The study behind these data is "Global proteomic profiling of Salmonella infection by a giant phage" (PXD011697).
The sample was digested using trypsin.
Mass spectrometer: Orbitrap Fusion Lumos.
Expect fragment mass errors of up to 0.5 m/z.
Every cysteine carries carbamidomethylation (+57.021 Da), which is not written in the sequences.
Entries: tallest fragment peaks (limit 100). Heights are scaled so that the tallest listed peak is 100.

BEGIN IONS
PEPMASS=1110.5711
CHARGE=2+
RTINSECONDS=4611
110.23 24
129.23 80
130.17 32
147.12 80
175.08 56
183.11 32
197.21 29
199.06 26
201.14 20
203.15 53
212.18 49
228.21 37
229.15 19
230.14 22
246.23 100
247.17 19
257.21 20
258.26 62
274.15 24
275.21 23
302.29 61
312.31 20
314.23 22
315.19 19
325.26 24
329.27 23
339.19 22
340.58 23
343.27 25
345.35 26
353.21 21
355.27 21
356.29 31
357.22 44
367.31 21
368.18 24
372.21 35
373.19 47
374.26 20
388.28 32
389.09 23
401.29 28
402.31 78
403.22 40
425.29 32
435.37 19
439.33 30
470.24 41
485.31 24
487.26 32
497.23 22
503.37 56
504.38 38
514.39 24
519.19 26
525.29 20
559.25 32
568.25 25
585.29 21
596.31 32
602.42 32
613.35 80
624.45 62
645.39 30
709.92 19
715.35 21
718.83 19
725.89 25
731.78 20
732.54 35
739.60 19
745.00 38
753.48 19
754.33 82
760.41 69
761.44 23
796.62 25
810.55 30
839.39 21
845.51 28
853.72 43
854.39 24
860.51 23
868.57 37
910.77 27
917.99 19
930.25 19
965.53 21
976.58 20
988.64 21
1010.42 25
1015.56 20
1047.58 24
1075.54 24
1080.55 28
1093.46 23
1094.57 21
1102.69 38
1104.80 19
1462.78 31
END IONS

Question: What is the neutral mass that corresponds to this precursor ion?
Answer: 2219.128 Da [(m/z − 1.00728) × 2].

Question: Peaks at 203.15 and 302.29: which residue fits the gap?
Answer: Taking the difference yields 99.14, in agreement with valine (V), residue mass 99.07.

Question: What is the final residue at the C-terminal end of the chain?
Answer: That is lysine (K).

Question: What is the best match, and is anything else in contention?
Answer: AMVVDQFRDQEGEIVTGVVK
Match confidence: 0.99
Competing matches: n/a

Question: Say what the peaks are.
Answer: y1 = 147.12 | y2 = 246.23 | y3 = 345.35 | y4 = 402.31 | y5 = 503.37 | y6 = 602.42 | y16(2+) = 910.77 | b2 = 203.15 | b3 = 302.29 | b4 = 401.29 | b13(2+) = 753.48 | y1-H2O = 129.23 | y2-H2O = 228.21 | y5-H2O = 485.31 | a2 = 175.08 | a3 = 274.15 | y13(2+) or y7 = 715.35

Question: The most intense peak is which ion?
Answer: m/z 246.23 corresponds to y2, i.e. the last 2 residues (VK), charge 1+.

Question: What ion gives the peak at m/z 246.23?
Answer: mz=246.23; ion=y2; description=the last 2 residues (VK), charge 1+

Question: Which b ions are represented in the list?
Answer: b2, b3, b4 and b13.